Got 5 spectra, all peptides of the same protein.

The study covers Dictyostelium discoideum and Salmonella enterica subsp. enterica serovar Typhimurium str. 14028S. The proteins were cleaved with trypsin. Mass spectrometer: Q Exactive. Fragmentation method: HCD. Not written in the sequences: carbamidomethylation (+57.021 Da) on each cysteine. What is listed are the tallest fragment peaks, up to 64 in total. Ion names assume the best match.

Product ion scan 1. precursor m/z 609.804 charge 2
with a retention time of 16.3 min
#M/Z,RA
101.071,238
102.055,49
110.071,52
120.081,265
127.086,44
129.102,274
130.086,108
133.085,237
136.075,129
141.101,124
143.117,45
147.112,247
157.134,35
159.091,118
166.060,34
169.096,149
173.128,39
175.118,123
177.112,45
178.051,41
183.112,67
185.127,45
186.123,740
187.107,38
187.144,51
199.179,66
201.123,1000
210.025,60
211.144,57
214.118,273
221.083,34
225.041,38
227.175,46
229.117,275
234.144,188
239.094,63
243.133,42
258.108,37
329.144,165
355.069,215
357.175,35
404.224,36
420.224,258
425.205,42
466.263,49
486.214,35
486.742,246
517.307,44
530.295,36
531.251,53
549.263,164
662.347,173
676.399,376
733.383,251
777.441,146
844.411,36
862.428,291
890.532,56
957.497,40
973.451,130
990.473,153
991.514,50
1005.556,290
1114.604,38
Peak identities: 201.12 is a2, 862.43 is y7, 229.12 is b2, 129.10 is y1-H2O, 420.22 is y3, 733.38 is y6, 147.11 is y1, 486.74 is y8-H2O(2+), 101.07 is imm Q, 234.14 is y2, 662.35 is y5, 329.14 is internal-QEA, 549.26 is y4, 990.47 is y8, 973.45 is y8-NH3, 159.09 is imm W, 130.09 is y1-NH3, 531.25 is y4-H2O, 102.06 is imm E, 185.13 is internal-AL, 243.13 is internal-LE, 258.11 is internal-QE, 844.41 is y7-H2O, 486.21 is b4, 357.18 is b3, 157.13 is internal-AL-CO
Top candidate: DLQEALEWSK, near certain

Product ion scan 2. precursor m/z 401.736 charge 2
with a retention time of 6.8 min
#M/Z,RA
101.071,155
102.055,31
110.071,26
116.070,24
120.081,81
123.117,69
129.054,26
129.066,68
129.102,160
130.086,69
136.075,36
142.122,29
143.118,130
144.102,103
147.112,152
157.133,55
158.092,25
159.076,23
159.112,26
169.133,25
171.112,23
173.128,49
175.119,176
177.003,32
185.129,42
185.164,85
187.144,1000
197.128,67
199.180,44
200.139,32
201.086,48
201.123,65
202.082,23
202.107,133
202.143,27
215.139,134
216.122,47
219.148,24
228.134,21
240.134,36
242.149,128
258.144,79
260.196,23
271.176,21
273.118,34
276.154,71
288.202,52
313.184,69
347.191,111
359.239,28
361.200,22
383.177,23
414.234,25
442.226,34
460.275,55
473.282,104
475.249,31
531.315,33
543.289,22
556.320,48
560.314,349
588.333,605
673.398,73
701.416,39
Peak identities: 187.14 is a2, 588.33 is y6, 129.10 is y1-H2O, 101.07 is internal-GA-CO, 147.11 is y1, 215.14 is b2, 143.12 is internal-LG-CO, 242.15 is internal-LGA, 347.19 is y3, 258.14 is y2-H2O, 276.15 is y2, 130.09 is y1-NH3, 313.18 is internal-GALA, 129.07 is internal-GA, 197.13 is b2-H2O, 460.28 is y4, 157.13 is internal-AL-CO, 201.09 is internal-AE, 185.13 is internal-AL, 701.42 is y7, 531.32 is y5, 102.06 is imm E, 171.11 is internal-LG
Top candidate: TLGALAEK, near certain

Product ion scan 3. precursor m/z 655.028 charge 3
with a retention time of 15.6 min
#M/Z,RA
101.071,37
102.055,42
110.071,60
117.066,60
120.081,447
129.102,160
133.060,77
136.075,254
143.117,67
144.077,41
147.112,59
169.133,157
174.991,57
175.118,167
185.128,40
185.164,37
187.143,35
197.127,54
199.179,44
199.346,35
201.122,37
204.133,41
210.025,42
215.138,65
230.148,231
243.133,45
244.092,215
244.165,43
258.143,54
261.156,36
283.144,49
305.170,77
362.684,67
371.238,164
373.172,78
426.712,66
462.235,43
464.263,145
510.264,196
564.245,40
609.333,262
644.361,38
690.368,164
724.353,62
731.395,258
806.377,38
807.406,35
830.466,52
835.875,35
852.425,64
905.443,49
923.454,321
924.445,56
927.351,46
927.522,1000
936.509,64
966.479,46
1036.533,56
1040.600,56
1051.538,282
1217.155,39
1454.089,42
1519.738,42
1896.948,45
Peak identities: 927.52 is y8, 923.45 is b9, 609.33 is b6, 731.40 is y6, 244.09 is internal-DQ, 510.26 is b5, 175.12 is y1, 169.13 is internal-PV-CO, 464.26 is y8(2+), 305.17 is b6(2+), 362.68 is b7(2+), 426.71 is b8(2+), 215.14 is internal-TL, 852.43 is b8, 724.35 is b7, 110.07 is imm H, 1036.53 is b10, 1040.60 is y9, 197.13 is internal-PV, 830.47 is y7, 905.44 is b9-H2O, 243.13 is internal-EL, 462.24 is b9(2+), 102.06 is imm E, 185.13 is internal-AL, 644.36 is y5, 101.07 is imm Q, 187.14 is internal-TL-CO
Top candidate: HSATLVDQALPVSQELVR, near certain

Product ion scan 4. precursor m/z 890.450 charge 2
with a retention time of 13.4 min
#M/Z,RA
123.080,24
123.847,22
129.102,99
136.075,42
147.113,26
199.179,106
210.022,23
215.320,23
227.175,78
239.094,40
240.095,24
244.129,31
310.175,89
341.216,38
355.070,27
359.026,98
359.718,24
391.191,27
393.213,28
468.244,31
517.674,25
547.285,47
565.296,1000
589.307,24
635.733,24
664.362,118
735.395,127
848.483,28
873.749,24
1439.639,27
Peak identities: 565.30 is y5, 735.40 is y7, 664.36 is y6, 199.18 is a2, 129.10 is y1-H2O, 310.18 is y2, 227.18 is b2, 547.29 is y5-H2O, 136.08 is imm Y, 341.22 is b3, 468.24 is y4, 393.21 is y3-H2O, 848.48 is y8, 147.11 is y1
Top candidate: LLNSNNM(+15.99)ELAVPGTYK, near certain

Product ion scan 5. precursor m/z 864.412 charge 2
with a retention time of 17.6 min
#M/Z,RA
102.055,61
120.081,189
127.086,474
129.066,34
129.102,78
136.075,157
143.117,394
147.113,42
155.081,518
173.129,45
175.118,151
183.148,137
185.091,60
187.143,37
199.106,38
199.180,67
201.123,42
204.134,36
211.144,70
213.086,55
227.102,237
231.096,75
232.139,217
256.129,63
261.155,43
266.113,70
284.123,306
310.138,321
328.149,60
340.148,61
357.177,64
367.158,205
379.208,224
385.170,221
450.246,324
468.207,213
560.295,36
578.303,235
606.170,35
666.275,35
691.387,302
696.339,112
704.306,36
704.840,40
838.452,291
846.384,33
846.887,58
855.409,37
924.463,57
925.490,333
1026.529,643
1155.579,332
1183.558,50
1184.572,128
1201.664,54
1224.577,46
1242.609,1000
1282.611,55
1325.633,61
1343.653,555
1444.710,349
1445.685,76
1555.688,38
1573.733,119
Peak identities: 1242.61 is y11, 1026.53 is y9, 1343.65 is y12, 155.08 is b2, 127.09 is a2, 1444.71 is y13, 925.49 is y8, 1155.58 is y10, 450.25 is y4, 310.14 is internal-PET-H2O, 284.12 is b3, 691.39 is y6, 838.45 is y7, 227.10 is internal-PE, 578.30 is y5, 379.21 is y3, 385.17 is b4, 232.14 is y2, 468.21 is b5-H2O, 367.16 is b4-H2O, 120.08 is imm F, 175.12 is y1, 1573.73 is y14, 231.10 is internal-ET, 266.11 is b3-H2O, 357.18 is a4, 256.13 is a3, 102.06 is imm E, 1325.63 is y12-H2O, 328.15 is internal-PET, 213.09 is internal-ET-H2O, 199.11 is internal-PE-CO, 855.41 is precursor-H2O(2+)
Top candidate: GPETTSETSFLQAFGR, near certain

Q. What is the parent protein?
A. Serine/threonine-protein kinase tor (tor, Q86C65, Dictyostelium discoideum).